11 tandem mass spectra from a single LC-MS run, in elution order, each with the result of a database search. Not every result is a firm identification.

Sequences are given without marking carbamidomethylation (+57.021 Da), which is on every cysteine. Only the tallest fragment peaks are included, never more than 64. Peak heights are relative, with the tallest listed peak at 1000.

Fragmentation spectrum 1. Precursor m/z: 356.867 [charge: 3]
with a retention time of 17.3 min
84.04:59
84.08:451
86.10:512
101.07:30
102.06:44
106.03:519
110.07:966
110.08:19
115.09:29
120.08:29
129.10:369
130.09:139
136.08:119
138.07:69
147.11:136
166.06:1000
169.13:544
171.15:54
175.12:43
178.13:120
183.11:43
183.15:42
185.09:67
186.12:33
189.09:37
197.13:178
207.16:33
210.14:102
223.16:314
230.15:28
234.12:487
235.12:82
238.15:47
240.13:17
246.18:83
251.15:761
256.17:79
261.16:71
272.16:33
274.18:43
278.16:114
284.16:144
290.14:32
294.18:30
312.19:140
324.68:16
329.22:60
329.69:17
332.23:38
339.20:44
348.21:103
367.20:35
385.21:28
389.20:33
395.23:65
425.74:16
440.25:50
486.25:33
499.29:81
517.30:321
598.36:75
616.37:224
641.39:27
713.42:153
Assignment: KKTYQCIK [50%]; else none of these [50%]
Annotated peaks: 86.10 immonium L/I | 84.08 immonium K-NH3 | 129.10 b2 2+ | 130.09 y1-NH3 | 147.11 y1 | 136.08 immonium Y | 261.16 b4 2+ | 84.04 immonium Q-NH3 | 101.07 immonium Q

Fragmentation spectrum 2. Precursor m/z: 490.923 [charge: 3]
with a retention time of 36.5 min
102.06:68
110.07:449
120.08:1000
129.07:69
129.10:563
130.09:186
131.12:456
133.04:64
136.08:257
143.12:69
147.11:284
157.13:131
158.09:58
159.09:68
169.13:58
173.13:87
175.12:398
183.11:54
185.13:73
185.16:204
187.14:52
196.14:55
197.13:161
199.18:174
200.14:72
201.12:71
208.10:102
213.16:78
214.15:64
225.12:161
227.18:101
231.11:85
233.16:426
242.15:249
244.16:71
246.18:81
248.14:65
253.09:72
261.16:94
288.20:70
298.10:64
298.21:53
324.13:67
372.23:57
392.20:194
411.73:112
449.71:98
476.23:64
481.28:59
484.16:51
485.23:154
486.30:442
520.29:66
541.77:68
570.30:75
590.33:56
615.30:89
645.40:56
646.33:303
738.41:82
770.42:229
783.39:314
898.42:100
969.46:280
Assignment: LQFIADHCPTLR [99%]
Modified residues: only the fixed ones; Calculated monoisotopic mass: 1469.7449 Da; From protein: COP9 signalosome complex subunit 1 (GPS1, Q13098)
Annotated peaks: 120.08 immonium F | 110.07 immonium H | 486.30 y4 | 233.16 internal-FI-CO | 175.12 y1 | 783.39 y6 | 646.33 y5 | 969.46 y8 | 242.15 b2 | 392.20 y6 2+ | 225.12 b2-NH3 | 485.23 y8 2+ | 157.13 internal-IA-CO | 898.42 y7 | 449.71 y7 2+ | 261.16 internal-FI | 185.13 internal-IA | 253.09 internal-DH | 288.20 y2 | 541.77 y9 2+ | 324.13 internal-ADH | 214.15 a2 | 133.04 immonium C(cam) | 298.10 internal-HC | 476.23 y8-H2O 2+ | 158.09 y1-NH3 | 372.23 y3-NH3 | 484.16 internal-ADHC

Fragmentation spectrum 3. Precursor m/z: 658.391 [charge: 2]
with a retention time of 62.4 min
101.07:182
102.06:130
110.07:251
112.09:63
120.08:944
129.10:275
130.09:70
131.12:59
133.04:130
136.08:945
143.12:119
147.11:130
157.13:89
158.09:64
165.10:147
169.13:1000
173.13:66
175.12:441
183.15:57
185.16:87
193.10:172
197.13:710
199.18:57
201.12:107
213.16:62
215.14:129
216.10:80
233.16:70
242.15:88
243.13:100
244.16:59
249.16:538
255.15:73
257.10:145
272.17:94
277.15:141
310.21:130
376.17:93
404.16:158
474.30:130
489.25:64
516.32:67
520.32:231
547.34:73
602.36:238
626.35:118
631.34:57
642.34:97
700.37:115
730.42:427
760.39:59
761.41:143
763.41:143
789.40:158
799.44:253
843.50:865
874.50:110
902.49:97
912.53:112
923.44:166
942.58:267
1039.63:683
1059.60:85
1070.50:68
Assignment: LYPVLQQSLVR [99%]
Modified residues: none; Calculated monoisotopic mass: 1314.7660 Da; From protein: Exosome complex component MTR3 (EXOSC6, Q5RKV6)
Annotated peaks: 136.08 immonium Y | 843.50 y7 | 1039.63 y9 | 249.16 a2 | 175.12 y1 | 730.42 y6 | 942.58 y8 | 602.36 y5 | 520.32 y9 2+ | 101.07 immonium Q | 277.15 b2 | 474.30 y4 | 310.21 internal-PVL | 158.09 y1-NH3 | 112.09 immonium R-NH3

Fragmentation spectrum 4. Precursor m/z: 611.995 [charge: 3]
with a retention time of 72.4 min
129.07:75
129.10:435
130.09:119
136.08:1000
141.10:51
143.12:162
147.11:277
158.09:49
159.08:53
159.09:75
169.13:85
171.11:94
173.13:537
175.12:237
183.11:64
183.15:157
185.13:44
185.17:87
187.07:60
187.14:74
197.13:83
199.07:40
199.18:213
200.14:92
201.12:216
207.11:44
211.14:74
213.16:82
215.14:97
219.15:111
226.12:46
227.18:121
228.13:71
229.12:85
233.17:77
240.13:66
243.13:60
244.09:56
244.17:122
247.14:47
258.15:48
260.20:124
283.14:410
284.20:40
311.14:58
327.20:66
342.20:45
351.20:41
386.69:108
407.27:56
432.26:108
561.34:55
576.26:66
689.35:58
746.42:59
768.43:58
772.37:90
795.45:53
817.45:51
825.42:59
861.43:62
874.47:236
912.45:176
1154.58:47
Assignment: HGFFSLTAVGATNVGSIR [90%]
Modified residues: none; Calculated monoisotopic mass: 1832.9533 Da; From protein: Phosphatidylserine decarboxylase proenzyme, mitochondrial (PISD, Q9UG56)
Annotated peaks: 175.12 y1 | 874.47 y9 | 386.69 b7-H2O 2+ | 432.26 y4 | 772.37 b7-H2O | 576.26 b5 | 861.43 b8 | 746.42 y7 | 158.09 y1-NH3

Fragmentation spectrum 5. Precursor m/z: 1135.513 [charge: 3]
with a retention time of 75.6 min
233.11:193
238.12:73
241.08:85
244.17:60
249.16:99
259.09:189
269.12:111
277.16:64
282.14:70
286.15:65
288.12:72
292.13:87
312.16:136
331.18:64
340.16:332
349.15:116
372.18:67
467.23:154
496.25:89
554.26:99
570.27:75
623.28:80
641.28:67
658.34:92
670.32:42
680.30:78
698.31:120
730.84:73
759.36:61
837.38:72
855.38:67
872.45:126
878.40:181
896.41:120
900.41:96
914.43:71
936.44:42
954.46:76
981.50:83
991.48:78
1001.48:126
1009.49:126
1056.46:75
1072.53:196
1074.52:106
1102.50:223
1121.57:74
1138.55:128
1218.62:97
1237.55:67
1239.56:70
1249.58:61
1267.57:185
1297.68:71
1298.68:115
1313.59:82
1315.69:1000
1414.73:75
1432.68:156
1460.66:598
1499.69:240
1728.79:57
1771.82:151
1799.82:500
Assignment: no peptide assigned

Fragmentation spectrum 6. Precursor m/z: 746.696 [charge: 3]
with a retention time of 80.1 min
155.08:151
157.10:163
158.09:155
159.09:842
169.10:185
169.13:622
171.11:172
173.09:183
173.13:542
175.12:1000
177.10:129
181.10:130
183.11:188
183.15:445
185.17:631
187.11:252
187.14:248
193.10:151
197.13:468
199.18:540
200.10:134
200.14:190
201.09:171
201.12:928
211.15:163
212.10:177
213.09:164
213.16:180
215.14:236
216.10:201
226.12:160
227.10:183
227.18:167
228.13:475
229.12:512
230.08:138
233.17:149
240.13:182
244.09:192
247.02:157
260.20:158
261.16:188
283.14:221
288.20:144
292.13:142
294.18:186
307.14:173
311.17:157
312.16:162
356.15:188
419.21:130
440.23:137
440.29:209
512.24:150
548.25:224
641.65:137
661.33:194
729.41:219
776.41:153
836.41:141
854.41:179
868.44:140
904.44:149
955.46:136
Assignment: unassigned

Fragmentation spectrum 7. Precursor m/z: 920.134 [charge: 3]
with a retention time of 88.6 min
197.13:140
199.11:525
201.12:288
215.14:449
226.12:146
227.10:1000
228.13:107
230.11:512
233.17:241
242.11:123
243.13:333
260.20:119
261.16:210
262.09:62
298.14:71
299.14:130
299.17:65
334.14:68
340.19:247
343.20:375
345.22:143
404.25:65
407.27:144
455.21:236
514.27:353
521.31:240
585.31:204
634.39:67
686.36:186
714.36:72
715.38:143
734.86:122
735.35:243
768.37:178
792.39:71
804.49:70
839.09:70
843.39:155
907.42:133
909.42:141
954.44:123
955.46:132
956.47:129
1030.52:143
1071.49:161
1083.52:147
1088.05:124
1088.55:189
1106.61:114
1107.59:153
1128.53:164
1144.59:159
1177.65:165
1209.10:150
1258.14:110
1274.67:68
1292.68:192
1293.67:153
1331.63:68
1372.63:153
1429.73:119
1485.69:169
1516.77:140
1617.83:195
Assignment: TQLVLYENALKLEDGDIEEAPGAGGR [90%]
Modified residues: none; Calculated monoisotopic mass: 2757.3821 Da; From protein: FH1/FH2 domain-containing protein 1 (FHOD1, Q9Y613)
Annotated peaks: 230.11 b2 | 343.20 b3 | 514.27 y6 | 585.31 y7 | 1485.69 y15 | 1128.53 y12 | 1071.49 y11 | 843.39 y9 | 956.47 y10 | 714.36 y8

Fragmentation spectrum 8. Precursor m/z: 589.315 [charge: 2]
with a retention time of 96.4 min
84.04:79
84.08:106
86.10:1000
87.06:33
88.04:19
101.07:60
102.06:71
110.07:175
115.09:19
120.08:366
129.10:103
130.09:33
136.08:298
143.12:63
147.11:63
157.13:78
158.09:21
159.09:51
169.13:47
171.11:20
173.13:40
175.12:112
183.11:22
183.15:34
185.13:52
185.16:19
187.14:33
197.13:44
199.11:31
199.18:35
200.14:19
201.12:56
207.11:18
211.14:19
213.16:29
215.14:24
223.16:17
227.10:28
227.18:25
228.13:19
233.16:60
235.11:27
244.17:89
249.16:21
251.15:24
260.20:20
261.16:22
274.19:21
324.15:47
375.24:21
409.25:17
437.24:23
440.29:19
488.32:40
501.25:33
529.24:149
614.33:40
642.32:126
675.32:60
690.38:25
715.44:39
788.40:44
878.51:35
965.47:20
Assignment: none found
A peptide near this m/z would explain some peaks: QNRFEIVYNLLSLR, 3+, precursor 589.00. Ions: 175.12 y1 | 375.24 y3 | 488.32 y4 | 675.32 b5 | 715.44 y6 | 878.51 y7

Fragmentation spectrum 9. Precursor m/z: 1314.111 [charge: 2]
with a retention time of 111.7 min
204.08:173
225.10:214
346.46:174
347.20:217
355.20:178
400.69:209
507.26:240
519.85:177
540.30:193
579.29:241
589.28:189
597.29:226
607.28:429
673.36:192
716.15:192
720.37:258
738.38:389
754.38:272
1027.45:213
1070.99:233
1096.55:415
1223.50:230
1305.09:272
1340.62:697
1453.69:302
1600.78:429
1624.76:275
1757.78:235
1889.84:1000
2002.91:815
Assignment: ETGLSHLCEFIEDCEFTVLATR [90%]
Modified residues: only the fixed ones; Calculated monoisotopic mass: 2626.2043 Da; From protein: Coatomer subunit gamma-1 (COPG1, Q9Y678)
Annotated peaks: 1889.84 y15 | 2002.91 y16 | 1340.62 y11 | 607.28 b6-H2O | 1600.78 y13 | 1096.55 y9 | 738.38 b7 | 1453.69 y12 | 720.37 b7-H2O | 347.20 y3 | 225.10 internal-SH | 1027.45 b9

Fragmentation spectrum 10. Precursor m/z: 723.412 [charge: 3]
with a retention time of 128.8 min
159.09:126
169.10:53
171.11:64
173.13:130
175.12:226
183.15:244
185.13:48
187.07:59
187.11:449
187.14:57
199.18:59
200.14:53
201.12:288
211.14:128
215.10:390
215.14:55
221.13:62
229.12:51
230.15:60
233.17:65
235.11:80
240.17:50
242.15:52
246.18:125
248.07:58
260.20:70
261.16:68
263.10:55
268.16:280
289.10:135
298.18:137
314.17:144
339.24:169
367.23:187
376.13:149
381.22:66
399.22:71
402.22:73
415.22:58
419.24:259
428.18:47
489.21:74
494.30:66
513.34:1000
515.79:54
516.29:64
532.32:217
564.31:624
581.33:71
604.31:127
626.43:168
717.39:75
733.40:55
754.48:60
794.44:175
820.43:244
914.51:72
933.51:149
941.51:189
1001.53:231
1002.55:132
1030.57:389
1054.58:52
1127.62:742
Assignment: (-17.03)-QLLKDAAAFLLSCQIPGLVK [99%]
Modified residues: cyclisation to pyroglutamate on the N-terminus; Calculated monoisotopic mass: 2167.2075 Da; From protein: Clustered mitochondria protein homolog (CLUH, O75153)
Annotated peaks: 513.34 y5 | 268.16 internal-IPG | 1001.53 y9 | 941.51 b9 | 367.23 internal-PGLV | 794.44 b8 | 626.43 y6 | 376.13 internal-SCQ | 1002.55 b19-H2O 2+ | 246.18 y2 | 489.21 internal-LSCQ | 914.51 y8 | 581.33 b5 | 754.48 y7 | 1054.58 b10

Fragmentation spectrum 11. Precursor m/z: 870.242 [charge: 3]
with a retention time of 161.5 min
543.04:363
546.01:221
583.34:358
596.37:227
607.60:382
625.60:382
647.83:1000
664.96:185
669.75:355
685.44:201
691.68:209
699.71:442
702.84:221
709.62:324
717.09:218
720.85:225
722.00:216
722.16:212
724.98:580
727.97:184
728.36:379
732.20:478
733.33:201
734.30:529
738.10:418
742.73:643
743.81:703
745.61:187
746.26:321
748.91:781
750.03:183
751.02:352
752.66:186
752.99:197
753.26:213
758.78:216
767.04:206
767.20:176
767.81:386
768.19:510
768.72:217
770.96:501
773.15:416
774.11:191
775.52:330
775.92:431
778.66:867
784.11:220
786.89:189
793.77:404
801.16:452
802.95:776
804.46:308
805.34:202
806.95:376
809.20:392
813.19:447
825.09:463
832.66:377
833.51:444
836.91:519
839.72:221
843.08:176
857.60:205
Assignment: not identified

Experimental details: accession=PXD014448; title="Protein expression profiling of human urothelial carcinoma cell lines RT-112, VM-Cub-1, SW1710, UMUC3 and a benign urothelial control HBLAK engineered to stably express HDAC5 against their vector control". Sample species: Homo sapiens. Experimental condition: strain: UM-UC-3; material: cultured cells; genotype: empty vector control; health: urothelial carcinoma; medium: DMEM GlutaMAX with 10% fetal calf serum. Digestion of the proteins employed trypsin. Acquired on Q Exactive with HCD.